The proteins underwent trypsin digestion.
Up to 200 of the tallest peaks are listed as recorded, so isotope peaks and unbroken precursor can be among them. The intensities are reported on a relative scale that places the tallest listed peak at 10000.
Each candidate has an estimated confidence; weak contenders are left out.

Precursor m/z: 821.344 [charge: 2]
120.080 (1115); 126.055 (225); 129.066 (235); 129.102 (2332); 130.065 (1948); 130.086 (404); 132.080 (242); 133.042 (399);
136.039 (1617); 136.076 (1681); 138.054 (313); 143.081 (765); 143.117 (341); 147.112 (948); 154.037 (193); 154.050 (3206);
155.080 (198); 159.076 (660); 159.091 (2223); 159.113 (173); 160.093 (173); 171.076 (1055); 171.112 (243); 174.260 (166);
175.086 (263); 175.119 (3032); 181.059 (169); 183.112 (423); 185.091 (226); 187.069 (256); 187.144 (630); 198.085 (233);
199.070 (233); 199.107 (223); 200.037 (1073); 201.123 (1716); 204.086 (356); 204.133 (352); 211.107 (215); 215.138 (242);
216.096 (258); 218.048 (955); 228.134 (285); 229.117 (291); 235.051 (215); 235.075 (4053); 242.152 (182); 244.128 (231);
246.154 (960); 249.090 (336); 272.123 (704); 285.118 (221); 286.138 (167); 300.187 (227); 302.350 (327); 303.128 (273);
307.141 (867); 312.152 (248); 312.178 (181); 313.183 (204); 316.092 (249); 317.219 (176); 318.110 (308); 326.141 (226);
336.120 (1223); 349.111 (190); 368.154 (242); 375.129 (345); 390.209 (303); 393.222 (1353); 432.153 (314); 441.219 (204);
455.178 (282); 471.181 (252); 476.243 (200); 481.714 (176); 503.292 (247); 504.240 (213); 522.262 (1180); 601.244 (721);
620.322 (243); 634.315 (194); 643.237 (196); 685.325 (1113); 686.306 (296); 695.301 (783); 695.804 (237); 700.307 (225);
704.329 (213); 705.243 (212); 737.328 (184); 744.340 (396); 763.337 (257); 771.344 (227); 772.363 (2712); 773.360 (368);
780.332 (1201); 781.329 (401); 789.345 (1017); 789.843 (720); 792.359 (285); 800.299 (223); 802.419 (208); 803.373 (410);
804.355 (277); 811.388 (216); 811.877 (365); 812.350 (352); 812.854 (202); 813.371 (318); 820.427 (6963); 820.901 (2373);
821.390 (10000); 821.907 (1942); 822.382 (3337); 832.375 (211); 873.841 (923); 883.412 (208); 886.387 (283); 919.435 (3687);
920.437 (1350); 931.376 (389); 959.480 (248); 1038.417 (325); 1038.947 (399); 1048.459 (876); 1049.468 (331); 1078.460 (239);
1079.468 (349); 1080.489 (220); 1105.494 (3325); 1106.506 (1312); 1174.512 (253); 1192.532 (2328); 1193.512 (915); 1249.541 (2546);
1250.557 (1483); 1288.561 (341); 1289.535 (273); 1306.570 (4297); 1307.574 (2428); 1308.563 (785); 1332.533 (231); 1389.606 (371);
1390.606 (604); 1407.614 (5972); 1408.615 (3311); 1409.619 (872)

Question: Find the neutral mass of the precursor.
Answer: Using (m/z − 1.00728) × 2, the mass is 1640.673 Da.

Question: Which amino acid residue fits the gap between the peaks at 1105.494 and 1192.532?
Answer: It works out to 87.038, which fits serine (S) (residue mass 87.032).

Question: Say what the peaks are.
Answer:
y13+	1407.61
y12+	1306.57
b2+	235.08
y7+	919.44
y9+	1105.49
y13+ isotope	1408.62
y1+	175.12
y6+	772.36
y11+	1249.54
y12+ isotope	1307.57
y10+	1192.53
immonium Y	136.08
y3+	393.22
y7+ isotope	920.44
y9+ isotope	1106.51
b3+	336.12
y4+	522.26
immonium F	120.08
y5+	685.33
b2-CH4SO+	171.08
precursor-CH4SO++	789.35
y2+	246.15
y8+	1048.46
y13+ 2nd isotope	1409.62
y13-H2O++	695.30
precursor-CH4SO++ isotope	789.84
b3-CH4SO+	272.12
int. TG	159.08
y13-NH3+	1390.61
y13-H2O+	1389.61
y6+ isotope	773.36
precursor-H2O++	812.35
b4-H2O+	375.13
y12-H2O+	1288.56
int. M(ox)T	249.09
y8+ isotope	1049.47
b5-H2O+	432.15
b3-H2O+	318.11
y12-NH3+	1289.54
int. TGGS	303.13
int. TGG	216.10
int. GE	187.07
y10-H2O+	1174.51
y13-H2O++ isotope	695.80
int. TGG-H2O	198.09
b13-CH4SO+	1332.53
b8-H2O+	705.24
precursor-H2O++ isotope	812.85

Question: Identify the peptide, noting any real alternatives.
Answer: SM(ox)TGGSGEFSYEFAR
Match probability: 0.99

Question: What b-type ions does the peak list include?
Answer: b2 and b3.

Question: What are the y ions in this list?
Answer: y1, y2, y3, y4, y5, y6, y7, y8, y9, y10, y11, y12 and y13.

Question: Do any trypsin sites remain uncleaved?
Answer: No missed sites.